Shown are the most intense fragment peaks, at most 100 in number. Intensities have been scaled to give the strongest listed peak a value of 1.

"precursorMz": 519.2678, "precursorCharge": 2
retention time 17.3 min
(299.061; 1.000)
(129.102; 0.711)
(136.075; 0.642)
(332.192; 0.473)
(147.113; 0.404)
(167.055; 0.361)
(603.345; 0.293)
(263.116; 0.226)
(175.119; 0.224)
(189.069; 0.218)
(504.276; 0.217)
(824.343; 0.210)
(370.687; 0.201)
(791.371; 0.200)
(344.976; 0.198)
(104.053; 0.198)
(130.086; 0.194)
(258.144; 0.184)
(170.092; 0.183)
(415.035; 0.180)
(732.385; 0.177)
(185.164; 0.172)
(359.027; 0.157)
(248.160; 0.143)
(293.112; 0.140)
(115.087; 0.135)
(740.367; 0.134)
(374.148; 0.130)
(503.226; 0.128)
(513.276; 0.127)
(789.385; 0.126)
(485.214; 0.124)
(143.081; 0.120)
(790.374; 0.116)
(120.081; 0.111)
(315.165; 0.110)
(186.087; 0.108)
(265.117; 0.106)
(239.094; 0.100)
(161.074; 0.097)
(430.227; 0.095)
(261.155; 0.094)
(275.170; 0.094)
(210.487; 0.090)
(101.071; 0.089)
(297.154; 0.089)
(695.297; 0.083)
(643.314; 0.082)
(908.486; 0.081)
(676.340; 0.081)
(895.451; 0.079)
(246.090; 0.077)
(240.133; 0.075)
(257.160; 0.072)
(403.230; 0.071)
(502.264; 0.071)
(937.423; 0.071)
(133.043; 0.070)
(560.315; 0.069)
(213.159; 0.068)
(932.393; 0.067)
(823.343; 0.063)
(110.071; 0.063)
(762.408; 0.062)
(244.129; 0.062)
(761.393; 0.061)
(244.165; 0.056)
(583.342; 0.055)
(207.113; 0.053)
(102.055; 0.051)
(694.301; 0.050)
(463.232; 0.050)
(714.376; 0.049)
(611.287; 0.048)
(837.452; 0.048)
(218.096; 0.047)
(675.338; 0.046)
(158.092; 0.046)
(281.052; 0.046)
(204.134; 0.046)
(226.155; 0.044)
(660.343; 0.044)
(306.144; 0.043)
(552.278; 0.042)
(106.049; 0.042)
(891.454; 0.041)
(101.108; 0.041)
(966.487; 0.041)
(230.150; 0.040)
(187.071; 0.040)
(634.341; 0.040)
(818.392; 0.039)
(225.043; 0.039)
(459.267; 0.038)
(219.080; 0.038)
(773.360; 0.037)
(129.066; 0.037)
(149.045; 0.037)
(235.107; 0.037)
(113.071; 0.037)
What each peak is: 129.102: y1-H2O, 136.075: Y immonium, 332.192: y3, 147.113: y1, 603.345: y6, 504.276: y5, 130.086: y1-NH3, 732.385: y7, 115.087: a2, 143.081: b2, 315.165: y3-NH3, 261.155: y2, 895.451: y8, 403.230: y4, 244.129: y2-NH3, 102.055: E immonium, 714.376: y7-H2O, 306.144: b3, 101.108: K immonium, 966.487: y9
Interpretation: AAYEVTAANK - very strong
PTMs: none | Precursor mass error: +2.0 ppm | Explained intensity: 32% | Bonds covered: 9 of 9 | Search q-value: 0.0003 | Protein: Syntaxin-binding protein 1-like isoform X1 (LOC116303454, A0A6P8IPR0) | Position in protein: 551-560 | Residues whose order the peaks leave open: none

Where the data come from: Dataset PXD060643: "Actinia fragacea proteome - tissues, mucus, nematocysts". The sample was prepared from Actinia fragacea. Digest: trypsin. The data come from Q Exactive HF.